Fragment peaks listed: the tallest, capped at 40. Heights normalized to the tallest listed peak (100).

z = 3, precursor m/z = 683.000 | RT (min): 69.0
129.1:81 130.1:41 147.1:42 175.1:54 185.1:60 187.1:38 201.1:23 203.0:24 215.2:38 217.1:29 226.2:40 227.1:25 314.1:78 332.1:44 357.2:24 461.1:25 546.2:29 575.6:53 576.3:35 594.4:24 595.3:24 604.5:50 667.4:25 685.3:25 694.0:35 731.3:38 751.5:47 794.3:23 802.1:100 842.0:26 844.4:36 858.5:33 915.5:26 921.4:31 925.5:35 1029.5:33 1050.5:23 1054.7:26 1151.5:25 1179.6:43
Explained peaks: 129.1 y1-18 | 147.1 y1 | 175.1 a2 | 203.0 b2 | 314.1 b3-18 | 332.1 b3 | 546.2 b5 | 685.3 y12-17(2+) or y12-18(2+) | 694.0 y12(2+) | 731.3 y6 | 751.5 y13(2+) | 802.1 y14(2+) | 844.4 y7 | 915.5 y8 | 1029.5 y9
Leading candidate: DSEITDEDINAILERGEK
Conf.: confident, 99%
Mods: none | Theoretical neutral mass: 2045.9753 Da | Explained intensity: 46% | Bonds covered: 10 of 17 | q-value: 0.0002 | Observed mass: 2045.978 Da | Order not shown by the fragments: D1-S2, E7-I9, L13-E17

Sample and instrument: Origin (species): Xenopus laevis. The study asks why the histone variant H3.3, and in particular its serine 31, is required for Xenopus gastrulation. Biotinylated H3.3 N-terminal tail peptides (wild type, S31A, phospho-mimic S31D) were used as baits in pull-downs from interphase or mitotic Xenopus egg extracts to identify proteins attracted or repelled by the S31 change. Sample conditions: material: egg extract; extract: biotinylated H3.3 N-terminal tail peptide pull-down, streptavidin beads. Enzymatic digestion was performed using trypsin. Setup: Orbitrap Fusion, HCD. MS2 resolution: low (0.5 m/z tolerance).